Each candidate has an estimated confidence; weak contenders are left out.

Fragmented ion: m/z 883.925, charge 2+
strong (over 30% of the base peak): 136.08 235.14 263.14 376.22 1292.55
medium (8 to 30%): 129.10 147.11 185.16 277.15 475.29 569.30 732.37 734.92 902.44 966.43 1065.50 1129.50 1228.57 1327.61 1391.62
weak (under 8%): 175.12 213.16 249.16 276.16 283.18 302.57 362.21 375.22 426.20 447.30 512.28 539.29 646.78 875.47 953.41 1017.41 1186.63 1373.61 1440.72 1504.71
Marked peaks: 147.11 = y1 | 276.16 = y2 | 375.22 = y3 | 512.28 = y4 | 569.30 = y5 | 732.37 = y6 | 966.43 = y8 | 1129.50 = y9 | 1292.55 = y10 | 646.78 = y10++ | 1391.62 = y11 | 1504.71 = y12 | 263.14 = b2 | 376.22 = b3 | 475.29 = b4 | 129.10 = y1-H2O | 902.44 = y8-CH4SO | 1065.50 = y9-CH4SO | 1373.61 = y11-H2O | 1440.72 = y12-CH4SO | 235.14 = a2 | 447.30 = a4 | 185.16 = IV-CO internal | 213.16 = IV internal | 249.16 = YI-CO internal | 277.15 = YI internal | 426.20 = VYY internal | 539.29 = YIVY internal | 136.08 = immonium Y
Peptide call: VYIVYYSM(+15.99)YGHVEK (0.99)
Formula: C84H119N17O23S | Order taken from the database: V1-Y2, S7-M8

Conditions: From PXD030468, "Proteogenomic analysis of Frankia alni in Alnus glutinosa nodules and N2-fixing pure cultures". Proteogenomic comparison of the nitrogen-fixing actinobacterium Frankia alni in symbiosis (Alnus glutinosa root nodules, 21 days after inoculation) with nitrogen-replete pure cultures grown on propionate and ammonium. Proteins were quantified by spectral counting to find those more or less abundant in nodules. Experimental condition: organism: Frankia alni; strain: ACN14a. Cleaved with trypsin. The peptides were measured on Q Exactive HF.